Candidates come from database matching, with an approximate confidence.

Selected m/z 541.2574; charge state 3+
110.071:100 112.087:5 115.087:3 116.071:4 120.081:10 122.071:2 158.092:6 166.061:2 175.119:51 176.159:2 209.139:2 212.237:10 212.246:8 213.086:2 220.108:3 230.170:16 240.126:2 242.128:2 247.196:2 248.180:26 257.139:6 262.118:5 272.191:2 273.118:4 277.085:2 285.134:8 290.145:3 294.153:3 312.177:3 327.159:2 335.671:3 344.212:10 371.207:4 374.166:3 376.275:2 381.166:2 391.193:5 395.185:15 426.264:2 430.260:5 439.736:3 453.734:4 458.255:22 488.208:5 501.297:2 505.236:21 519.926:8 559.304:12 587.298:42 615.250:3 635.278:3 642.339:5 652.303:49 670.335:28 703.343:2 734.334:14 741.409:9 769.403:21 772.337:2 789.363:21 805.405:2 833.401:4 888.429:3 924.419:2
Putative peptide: (+229.16)-NNEM(+15.99)VHFNTDR - 99%
Modifications: a TMT 6/10/11-plex tag on the N-terminus and oxidation on M4 | Elemental formula: C64[13C]4H105N20[15N]O23S | Theoretical neutral mass: 1620.7517 Da | Matched intensity: 81% | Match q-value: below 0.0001 | Protein match: Myotilin (MYOT, A0A9L0SLA5) | Protein positions: 695-705 | Measured neutral mass: 1620.750 Da
Annotation: 110.071 imm. H | 112.087 imm. R-NH3 | 120.081 imm. F | 158.092 y1-NH3 | 175.119 y1 | 230.170 intact tag | 257.139 internal HF-CO | 262.118 internal FN | 273.118 y2-NH3 | 277.085 internal EM(+15.99) | 285.134 internal HF | 290.145 y2 | 344.212 b1 | 374.166 y3-NH3 | 391.193 y3 | 395.185 y6^2 | 430.260 a2 | 458.255 b2 | 488.208 y4-NH3 | 505.236 y4 | 519.926 prec-CH4SO^3 | 559.304 a3 | 587.298 b3 | 635.278 y5-NH3 | 652.303 y5 | 670.335 b4-CH4SO | 734.334 b4 | 769.403 b5-CH4SO | 772.337 y6-NH3 | 789.363 y6 | 805.405 a5 | 833.401 b5 | 888.429 y7

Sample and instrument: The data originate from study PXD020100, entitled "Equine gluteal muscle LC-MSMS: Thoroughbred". The material is from Equus caballus. Experimental condition: strain: Thoroughbred; material: gluteus medius muscle; mixed groups: 5 RER-susceptible and 5 control horses in one TMT11 multiplex. Protease used: trypsin. Note that the instrument was Q Exactive HF.